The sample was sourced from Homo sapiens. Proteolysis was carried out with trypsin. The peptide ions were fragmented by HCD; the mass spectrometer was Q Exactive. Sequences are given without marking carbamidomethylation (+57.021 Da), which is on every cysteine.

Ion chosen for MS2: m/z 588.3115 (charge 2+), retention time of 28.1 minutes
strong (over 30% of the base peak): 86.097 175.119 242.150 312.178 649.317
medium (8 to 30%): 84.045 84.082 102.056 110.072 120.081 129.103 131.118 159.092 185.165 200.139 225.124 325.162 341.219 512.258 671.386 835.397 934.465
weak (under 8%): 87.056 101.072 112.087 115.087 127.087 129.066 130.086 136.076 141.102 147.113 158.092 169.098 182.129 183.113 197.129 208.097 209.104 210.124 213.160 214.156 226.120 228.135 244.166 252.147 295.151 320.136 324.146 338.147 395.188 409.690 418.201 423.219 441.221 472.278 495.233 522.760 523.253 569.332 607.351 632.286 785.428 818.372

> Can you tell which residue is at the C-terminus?
Arginine, i.e. R.

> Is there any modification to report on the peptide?
No reportable modification.

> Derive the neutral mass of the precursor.
First m/z − 1.00728, then × 2: 1174.608 Da.

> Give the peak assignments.
- 86.097: imm L/I
- 242.150: b2
- 175.119: y1
- 649.317: y5
- 312.178: y2
- 835.397: y6
- 341.219: b3
- 110.072: imm H
- 512.258: y4
- 934.465: y7
- 325.162: y5^2
- 84.045: imm E-H2O
- 102.056: imm E
- 225.124: b2-NH3
- 159.092: imm W
- 200.139: int QV-CO
- 101.072: imm Q
- 441.221: y3
- 523.253: y8-NH3^2
- 409.690: y6-NH3^2
- 324.146: int WH
- 418.201: y6^2
- 228.135: int QV
- 295.151: y2-NH3
- 522.760: y8-H2O^2
- 632.286: y5-NH3
- 495.233: y4-NH3
- 214.156: a2
- 112.087: imm R-NH3
- 338.147: int HAE
- 158.092: y1-NH3
- 320.136: int HAE-H2O
- 818.372: y6-NH3
- 209.104: int HA

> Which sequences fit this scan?
IQVWHAEHR, 99%